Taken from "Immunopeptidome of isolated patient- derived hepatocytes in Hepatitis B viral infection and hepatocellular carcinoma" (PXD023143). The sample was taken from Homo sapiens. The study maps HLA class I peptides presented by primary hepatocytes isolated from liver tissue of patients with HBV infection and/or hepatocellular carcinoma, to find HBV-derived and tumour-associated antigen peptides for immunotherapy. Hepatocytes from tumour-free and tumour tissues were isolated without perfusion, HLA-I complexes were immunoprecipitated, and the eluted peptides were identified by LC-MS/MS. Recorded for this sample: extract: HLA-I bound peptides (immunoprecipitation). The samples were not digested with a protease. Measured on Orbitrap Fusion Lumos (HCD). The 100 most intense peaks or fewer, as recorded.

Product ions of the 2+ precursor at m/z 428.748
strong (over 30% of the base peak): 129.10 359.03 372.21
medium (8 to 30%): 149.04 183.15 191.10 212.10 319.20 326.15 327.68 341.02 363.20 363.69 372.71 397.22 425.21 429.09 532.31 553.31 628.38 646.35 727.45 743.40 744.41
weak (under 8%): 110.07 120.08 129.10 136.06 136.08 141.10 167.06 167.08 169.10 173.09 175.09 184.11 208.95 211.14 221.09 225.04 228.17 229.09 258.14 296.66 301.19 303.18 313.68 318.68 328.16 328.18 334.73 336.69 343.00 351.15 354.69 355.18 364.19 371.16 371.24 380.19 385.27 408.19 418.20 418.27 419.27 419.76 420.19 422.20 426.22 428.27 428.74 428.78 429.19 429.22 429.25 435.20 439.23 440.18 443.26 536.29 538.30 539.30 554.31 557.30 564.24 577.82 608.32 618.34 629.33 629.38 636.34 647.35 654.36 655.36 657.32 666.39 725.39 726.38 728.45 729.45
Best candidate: IPNNVKTA
P(correct): 50%
Next best: LPNNVKTA - 50%
These differ only by I and L, which have the same mass.
Neutral mass: 855.481 Da
Ions assigned for the leading candidate: 173.09 y2-18, 183.15 a2, 191.10 y2, 211.14 b2, 258.14 y5-17^2, 301.19 y3-18, 319.20 y3, 326.15 int(PNN), 328.16 int(NNV), 363.20 y7-18^2, 363.69 y7-17^2, 364.19 y7-17^2 13C, 372.21 y7^2, 372.71 y7^2 13C, 418.27 y4, 419.27 y4 13C, 422.20 b4-17, 425.21 int(PNNV), 426.22 int(PNNV) 13C, 428.74 parent^2, 439.23 b4, 443.26 int(NVKT), 532.31 y5, 538.30 b5, 539.30 b5 13C, 553.31 int(PNNVK), 554.31 int(PNNVK) 13C, 629.33 y6-17, 646.35 y6, 647.35 y6 13C, 654.36 int(PNNVKT), 655.36 int(PNNVKT) 13C, 666.39 b6, 725.39 y7-18, 726.38 y7-17, 743.40 y7, 744.41 y7 13C